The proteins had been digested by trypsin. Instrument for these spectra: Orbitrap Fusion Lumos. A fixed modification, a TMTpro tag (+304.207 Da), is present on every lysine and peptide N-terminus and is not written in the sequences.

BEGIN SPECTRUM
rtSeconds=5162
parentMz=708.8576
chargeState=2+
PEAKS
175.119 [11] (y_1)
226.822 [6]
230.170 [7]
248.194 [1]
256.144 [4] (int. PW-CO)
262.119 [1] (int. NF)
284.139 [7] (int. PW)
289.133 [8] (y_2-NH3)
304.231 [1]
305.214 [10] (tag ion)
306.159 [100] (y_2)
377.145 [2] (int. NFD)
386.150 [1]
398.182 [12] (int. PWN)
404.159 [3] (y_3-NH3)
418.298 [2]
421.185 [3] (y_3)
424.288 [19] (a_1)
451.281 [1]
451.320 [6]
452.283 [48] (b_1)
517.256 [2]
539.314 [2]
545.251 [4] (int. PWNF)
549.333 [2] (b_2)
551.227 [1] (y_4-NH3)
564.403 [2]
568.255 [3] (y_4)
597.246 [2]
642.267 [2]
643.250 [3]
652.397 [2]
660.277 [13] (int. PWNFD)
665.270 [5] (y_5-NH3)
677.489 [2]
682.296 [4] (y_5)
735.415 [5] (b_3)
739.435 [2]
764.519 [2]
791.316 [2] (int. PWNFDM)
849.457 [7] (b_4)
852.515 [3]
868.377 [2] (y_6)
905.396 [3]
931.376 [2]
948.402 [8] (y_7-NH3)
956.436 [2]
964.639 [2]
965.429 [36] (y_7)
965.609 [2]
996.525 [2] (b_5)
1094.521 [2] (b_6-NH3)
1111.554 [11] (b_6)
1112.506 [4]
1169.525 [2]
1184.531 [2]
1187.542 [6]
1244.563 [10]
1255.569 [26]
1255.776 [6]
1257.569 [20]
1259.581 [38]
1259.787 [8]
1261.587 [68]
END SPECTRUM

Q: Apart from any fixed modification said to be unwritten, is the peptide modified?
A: No modifications to list.

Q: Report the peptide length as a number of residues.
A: Peptide length = 8 residues.

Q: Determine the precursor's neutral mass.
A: Neutral mass = 2 × (m/z − 1.00728) = 1415.701 Da.

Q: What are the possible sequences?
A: FPWNFDMR
Assignment confidence: 99%
Competing matches: none found